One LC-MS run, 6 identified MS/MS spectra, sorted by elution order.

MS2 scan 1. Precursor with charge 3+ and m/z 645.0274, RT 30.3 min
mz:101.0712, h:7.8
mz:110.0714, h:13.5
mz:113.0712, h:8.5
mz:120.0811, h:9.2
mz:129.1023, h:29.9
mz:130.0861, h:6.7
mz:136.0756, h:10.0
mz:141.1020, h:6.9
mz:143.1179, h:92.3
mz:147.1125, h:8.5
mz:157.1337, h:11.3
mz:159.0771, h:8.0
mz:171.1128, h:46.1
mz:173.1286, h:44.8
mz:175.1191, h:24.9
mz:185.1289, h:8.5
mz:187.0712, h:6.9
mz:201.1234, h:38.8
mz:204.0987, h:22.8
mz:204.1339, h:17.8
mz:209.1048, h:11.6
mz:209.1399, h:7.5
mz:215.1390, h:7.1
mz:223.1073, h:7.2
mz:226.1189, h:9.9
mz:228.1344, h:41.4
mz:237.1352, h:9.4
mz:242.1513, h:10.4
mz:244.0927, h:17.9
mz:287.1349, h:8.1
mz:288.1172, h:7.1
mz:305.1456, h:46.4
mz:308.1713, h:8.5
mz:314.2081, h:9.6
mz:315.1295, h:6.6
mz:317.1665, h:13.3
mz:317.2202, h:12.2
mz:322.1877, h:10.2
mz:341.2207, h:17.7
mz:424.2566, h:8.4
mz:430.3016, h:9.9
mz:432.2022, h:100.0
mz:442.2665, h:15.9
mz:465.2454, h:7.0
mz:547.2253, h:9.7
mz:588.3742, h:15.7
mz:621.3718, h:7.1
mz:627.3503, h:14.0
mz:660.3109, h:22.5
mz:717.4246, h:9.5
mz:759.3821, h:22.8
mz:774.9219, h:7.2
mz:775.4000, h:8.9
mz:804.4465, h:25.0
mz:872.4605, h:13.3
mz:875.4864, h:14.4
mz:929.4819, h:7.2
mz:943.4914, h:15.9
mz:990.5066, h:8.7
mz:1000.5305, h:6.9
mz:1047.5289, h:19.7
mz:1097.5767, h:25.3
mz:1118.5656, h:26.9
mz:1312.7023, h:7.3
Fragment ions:
110.0714  imm H
173.1286  a2
175.1191  y1
201.1234  b2
226.1189  internal-PGA
242.1513  internal-GAI
308.1713  internal-AHV
314.2081  b3
322.1877  internal-IAH
341.2207  internal-GAIV
432.2022  y3
547.2253  y4
621.3718  b6
660.3109  y5
759.3821  y6
774.9219  y14++
872.4605  y7
943.4914  y8
1000.5305  y9
1097.5767  y10
1312.7023  y12
Plausible peptides:
1. TVIAHVSKPGAIVLDPC[Carbamidomethyl]R | 0.99
PTMs: carbamidomethylation on C17; Calculated mass: 1932.0615 Da; Precursor mass error: -0.6 ppm; Share of listed intensity explained: 38%; Protein match: Low-density lipoprotein receptor-related protein 2 (LRP2, F6ZGI6)

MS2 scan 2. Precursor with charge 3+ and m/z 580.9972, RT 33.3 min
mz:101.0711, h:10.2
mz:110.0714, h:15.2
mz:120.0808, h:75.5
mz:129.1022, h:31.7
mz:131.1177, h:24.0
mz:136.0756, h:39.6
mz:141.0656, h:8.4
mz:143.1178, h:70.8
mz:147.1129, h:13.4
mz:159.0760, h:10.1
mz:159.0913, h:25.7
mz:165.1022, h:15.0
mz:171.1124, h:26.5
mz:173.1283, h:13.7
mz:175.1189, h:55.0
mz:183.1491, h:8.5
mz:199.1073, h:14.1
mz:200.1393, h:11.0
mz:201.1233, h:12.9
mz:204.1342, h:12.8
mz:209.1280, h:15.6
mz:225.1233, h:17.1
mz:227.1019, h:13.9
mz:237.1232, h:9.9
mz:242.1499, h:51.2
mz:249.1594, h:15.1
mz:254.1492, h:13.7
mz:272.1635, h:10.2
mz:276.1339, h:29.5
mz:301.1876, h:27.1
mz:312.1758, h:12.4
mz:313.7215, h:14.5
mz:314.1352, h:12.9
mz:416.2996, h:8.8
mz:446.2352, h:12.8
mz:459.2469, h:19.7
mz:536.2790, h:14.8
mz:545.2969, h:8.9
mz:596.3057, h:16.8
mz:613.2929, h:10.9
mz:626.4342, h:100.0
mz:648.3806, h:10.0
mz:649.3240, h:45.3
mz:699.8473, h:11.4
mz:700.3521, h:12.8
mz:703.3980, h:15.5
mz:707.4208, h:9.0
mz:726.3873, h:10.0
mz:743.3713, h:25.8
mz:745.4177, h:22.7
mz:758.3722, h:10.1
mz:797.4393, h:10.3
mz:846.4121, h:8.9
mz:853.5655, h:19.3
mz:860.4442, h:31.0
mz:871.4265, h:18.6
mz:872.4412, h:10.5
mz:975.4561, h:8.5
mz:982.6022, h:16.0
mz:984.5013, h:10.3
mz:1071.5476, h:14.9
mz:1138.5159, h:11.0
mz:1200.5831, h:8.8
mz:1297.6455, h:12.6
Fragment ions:
101.0711  imm Q
120.0808  imm F
143.1178  a2
171.1124  b2
175.1189  y1
200.1393  y3-NH3++
313.7215  y5++
416.2996  y3
446.2352  b4
626.4342  y5
648.3806  y11++
703.3980  y12-H2O++
853.5655  y7
982.6022  y8
Plausible peptides:
1. AVFQANQENIPILKR | 0.99
PTMs: none; Calculated mass: 1739.9683 Da; Precursor mass error: +0.9 ppm; Share of listed intensity explained: 35%; Protein match: Sodium/potassium-transporting ATPase subunit alpha-1 (ATP1A1, P18907)
Probable second peptide in the scan: IQVTPESLQFHFHR (3+), giving b2 242.1499, y2 312.1758, y3 459.2469, y4 596.3057, y5 743.3713, y6 871.4265, y8 1071.5476, y9 1200.5831, y10 1297.6455

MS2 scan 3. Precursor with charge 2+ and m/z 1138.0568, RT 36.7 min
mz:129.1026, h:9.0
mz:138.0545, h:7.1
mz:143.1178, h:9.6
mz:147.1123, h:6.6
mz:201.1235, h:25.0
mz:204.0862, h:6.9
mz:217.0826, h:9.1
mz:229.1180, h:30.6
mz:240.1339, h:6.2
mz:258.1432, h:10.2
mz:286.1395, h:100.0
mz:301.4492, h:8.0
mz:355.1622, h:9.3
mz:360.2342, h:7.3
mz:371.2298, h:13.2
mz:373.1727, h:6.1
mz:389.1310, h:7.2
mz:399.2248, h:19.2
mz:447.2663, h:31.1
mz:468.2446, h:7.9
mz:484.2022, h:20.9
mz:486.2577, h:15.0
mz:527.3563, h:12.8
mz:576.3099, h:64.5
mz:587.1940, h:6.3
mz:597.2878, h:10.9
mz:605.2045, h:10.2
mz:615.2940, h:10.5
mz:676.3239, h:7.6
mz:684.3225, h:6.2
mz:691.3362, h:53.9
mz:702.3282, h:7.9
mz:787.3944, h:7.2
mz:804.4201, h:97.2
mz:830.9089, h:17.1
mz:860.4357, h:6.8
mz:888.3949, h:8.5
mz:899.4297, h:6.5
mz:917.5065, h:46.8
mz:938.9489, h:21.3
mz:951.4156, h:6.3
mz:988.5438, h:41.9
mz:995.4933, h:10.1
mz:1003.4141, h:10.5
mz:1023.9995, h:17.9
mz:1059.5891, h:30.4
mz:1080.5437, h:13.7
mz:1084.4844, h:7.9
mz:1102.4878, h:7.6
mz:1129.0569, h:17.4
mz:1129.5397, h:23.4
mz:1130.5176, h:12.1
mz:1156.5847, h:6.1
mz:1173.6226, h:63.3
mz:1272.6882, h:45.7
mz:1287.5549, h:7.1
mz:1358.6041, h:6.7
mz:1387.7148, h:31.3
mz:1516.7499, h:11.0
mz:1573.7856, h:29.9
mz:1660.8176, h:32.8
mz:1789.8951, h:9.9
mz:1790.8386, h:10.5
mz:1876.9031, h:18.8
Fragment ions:
129.1026  y1-H2O
147.1123  y1
201.1235  a2
217.0826  internal-SE
229.1180  b2
258.1432  a3
286.1395  b3
360.2342  y3
371.2298  a4
389.1310  internal-SGED
399.2248  b4
447.2663  y4
468.2446  b5-H2O
486.2577  b5
576.3099  y5
597.2878  b6-H2O
615.2940  b6
684.3225  b7-H2O
691.3362  y6
702.3282  b7
787.3944  y15++
804.4201  y7
830.9089  y16++
888.3949  b9
917.5065  y8
938.9489  y18++
988.5438  y9
995.4933  y19++
1003.4141  b10
1023.9995  y20++
1059.5891  y10
1080.5437  y21++
1084.4844  b11-H2O
1102.4878  b11
1129.0569  precursor-H2O++
1129.5397  precursor-NH3++
1156.5847  y11-NH3
1173.6226  y11
1272.6882  y12
1287.5549  b13
1358.6041  b14
1387.7148  y13
1516.7499  y14
1573.7856  y15
1660.8176  y16
1876.9031  y18
Plausible peptides:
1. DLGLSESGEDVNAAILDESGRK | 0.99
PTMs: none; Calculated mass: 2274.0975 Da; Precursor mass error: +0.7 ppm; Share of listed intensity explained: 87%; Protein match: Protein disulfide-isomerase (PDIA4, F6WGL8)

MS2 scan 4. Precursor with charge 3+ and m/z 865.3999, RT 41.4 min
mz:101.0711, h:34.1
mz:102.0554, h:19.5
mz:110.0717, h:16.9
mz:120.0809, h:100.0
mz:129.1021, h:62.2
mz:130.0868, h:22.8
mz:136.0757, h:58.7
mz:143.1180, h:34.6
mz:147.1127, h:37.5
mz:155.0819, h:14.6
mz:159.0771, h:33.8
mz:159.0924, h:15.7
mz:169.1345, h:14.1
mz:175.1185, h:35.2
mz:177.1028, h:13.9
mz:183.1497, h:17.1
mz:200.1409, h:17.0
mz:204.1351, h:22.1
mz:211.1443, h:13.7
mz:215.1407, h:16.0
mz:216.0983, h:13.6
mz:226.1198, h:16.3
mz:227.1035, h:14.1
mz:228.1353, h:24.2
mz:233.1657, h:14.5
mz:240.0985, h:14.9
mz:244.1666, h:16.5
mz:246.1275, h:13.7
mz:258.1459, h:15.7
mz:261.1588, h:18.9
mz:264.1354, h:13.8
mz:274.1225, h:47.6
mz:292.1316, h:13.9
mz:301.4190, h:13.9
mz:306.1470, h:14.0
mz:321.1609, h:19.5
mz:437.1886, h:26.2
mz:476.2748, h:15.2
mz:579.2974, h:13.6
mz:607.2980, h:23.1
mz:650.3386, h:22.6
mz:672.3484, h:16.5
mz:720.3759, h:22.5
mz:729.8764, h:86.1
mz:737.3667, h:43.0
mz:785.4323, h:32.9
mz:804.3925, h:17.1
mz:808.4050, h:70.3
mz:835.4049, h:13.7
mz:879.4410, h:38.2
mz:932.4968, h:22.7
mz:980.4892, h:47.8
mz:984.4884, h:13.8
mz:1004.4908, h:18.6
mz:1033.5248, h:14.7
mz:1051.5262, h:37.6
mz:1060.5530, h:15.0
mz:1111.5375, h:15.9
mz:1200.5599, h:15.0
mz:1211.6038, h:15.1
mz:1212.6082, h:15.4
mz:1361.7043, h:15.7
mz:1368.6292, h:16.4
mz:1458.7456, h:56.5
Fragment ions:
101.0711  imm Q
102.0554  imm E
120.0809  imm F
129.1021  y1-H2O
130.0868  y1-NH3
136.0757  imm Y
147.1127  y1
246.1275  a2
258.1459  y2-H2O
274.1225  b2
437.1886  b3
476.2748  y4
579.2974  a5
607.2980  b5
650.3386  y6
720.3759  b6
737.3667  y7
808.4050  y8
835.4049  b7
1368.6292  b11
Plausible peptides:
1. LC[Carbamidomethyl]YVALDFEQEM[Oxidation]ATVASSSSLEK | 0.90
PTMs: carbamidomethylation on C2 and oxidation on M12; Calculated mass: 2593.1928 Da; Precursor mass error: -5.7 ppm; Share of listed intensity explained: 41%

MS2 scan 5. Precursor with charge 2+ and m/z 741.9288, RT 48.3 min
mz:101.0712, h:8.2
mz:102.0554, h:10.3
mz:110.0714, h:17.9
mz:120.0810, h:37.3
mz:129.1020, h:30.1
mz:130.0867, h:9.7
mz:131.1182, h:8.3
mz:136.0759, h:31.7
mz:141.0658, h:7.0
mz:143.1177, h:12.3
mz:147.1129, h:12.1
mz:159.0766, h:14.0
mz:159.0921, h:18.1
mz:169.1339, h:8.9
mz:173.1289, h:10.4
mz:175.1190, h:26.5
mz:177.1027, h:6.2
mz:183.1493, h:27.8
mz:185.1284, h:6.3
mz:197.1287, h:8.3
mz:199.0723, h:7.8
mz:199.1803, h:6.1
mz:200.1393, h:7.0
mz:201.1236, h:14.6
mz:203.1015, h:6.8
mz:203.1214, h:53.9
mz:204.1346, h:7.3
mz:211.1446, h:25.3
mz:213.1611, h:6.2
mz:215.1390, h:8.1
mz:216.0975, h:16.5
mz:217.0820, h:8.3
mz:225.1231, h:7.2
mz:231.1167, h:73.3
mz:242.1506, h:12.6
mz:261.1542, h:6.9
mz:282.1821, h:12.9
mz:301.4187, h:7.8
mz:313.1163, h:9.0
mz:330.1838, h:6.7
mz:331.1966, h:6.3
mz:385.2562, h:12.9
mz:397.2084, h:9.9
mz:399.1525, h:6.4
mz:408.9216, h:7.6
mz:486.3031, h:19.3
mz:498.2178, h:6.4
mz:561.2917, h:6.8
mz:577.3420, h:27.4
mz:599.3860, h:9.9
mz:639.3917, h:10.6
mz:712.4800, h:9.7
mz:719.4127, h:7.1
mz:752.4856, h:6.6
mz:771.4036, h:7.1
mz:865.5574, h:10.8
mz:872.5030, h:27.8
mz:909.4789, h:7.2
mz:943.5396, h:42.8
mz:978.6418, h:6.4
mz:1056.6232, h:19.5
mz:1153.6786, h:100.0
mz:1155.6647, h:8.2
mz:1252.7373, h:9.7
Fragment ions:
169.1339  internal-VP-CO
175.1190  y1
183.1493  internal-PL-CO
185.1284  internal-LA
197.1287  internal-VP
203.1214  a2
211.1446  internal-PL
215.1390  internal-LT
231.1167  b2
282.1821  internal-PLA
330.1838  b3
385.2562  y3
486.3031  y4
577.3420  y10++
599.3860  y5
872.5030  y7
943.5396  y8
1056.6232  y9
1153.6786  y10
1252.7373  y11
Plausible peptides:
1. MVVPLAC[Carbamidomethyl]LLTPLR | 0.99
PTMs: carbamidomethylation on C7; Calculated mass: 1481.8462 Da; Precursor mass error: -2.1 ppm; Share of listed intensity explained: 53%; Protein match: Protein transport protein SEC23 (SEC23B, A0A9L0T0U2)

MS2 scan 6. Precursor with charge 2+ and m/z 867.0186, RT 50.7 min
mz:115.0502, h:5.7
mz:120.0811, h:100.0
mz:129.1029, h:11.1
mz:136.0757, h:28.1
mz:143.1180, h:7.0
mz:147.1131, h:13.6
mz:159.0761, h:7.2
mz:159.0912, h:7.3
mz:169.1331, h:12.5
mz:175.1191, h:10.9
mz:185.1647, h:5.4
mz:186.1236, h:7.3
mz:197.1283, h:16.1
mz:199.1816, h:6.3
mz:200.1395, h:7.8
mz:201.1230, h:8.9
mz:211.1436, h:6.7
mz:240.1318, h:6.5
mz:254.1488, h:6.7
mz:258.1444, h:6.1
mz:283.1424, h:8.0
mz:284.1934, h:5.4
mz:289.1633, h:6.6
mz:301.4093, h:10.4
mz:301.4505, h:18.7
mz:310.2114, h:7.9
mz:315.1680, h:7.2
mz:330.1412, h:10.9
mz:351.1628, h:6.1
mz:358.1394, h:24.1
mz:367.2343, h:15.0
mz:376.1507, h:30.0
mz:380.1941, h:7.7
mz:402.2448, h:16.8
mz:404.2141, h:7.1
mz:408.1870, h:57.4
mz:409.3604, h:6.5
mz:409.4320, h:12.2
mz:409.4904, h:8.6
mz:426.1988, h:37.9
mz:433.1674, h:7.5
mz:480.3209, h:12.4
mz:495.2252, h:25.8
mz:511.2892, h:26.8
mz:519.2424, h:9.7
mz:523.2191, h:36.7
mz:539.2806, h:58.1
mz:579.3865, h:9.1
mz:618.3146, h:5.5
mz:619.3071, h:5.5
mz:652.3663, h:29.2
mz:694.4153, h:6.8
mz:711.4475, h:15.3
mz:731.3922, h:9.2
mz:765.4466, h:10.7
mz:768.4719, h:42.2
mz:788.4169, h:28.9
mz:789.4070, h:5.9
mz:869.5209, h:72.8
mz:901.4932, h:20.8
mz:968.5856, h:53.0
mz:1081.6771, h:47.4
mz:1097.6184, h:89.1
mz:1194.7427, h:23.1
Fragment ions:
159.0761  internal-TG
175.1191  y1
197.1283  a2
201.1230  internal-VT
211.1436  internal-PL
240.1318  internal-LGS-H2O
254.1488  a3
258.1444  internal-LGS
289.1633  y2
310.2114  internal-PLV
315.1680  internal-LGSG
351.1628  b4-H2O
367.2343  internal-GPLV
402.2448  y3
408.1870  b5-H2O
426.1988  b5
511.2892  a6
539.2806  b6
652.3663  b7
694.4153  y6-NH3
711.4475  y6
765.4466  b8
768.4719  y7
869.5209  y8
968.5856  y9
1081.6771  y10
1194.7427  y11
Plausible peptides:
1. [Gln->pyro-Glu]-QLGSGLLLVTGPLVLNR | 0.99
PTMs: cyclisation to pyroglutamate on the N-terminus; Calculated mass: 1732.0247 Da; Precursor mass error: -1.2 ppm; Share of listed intensity explained: 49%

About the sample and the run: Source organism: Equus caballus. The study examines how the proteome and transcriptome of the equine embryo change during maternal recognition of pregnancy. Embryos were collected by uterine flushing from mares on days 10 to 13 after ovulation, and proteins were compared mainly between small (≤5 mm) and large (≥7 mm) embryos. Sample conditions: material: embryo (conceptus). The sample was digested using trypsin. These are HCD spectra acquired on Q Exactive HF.